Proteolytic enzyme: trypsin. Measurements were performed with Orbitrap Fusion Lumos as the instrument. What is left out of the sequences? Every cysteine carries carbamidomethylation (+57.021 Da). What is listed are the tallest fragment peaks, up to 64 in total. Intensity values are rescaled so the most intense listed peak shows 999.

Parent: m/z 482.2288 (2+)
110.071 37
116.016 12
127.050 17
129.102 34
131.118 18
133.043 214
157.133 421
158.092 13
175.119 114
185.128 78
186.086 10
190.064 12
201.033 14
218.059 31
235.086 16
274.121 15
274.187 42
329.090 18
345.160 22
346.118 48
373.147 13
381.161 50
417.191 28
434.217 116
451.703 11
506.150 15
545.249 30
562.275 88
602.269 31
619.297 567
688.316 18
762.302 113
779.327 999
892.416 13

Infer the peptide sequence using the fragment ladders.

Since the precursor at m/z 482.2288 has charge 2+, its neutral mass is 962.443 Da.

Reading the y ions from the C-terminus, with water plus a proton (19.018) as the start:
y1 175.119: +156.101 = R
y2 274.187: +99.068 = V
y3 434.217: +160.030 = C(+57.02)
y4 562.275: +128.058 = Q
y5 619.297: +57.022 = G
y6 779.327: +160.030 = C(+57.02)
y7 892.416: +113.089 = L/I
From the end of the y ladder to the whole peptide (MH+): 71.03 = A

Reading the b ions from the N-terminus, with a proton (1.007) as the start:
b2 185.128: +184.121 = a gap that may be A + L/I (this step gives no order)
b3 345.160: +160.032 = C(+57.02)

Record: peptide ALCGQCVR, matched; mass 962.443 Da, calculated. The ladders do not distinguish L from I.

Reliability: 99%
Marked peaks: 175.119 is y1, 274.187 is y2, 434.217 is y3, 562.275 is y4, 619.297 is y5, 779.327 is y6, 892.416 is y7, 185.128 is b2, 345.160 is b3, 158.092 is y1-NH3, 417.191 is y3-NH3, 545.249 is y4-NH3, 602.269 is y5-NH3, 762.302 is y6-NH3, 157.133 is a2, 186.086 is int GQ, 190.064 is int CG-CO, 218.059 is int CG, 274.121 is int LC, 346.118 is int CGQ, 506.150 is int CGQC, 133.043 is Imm-C(cam)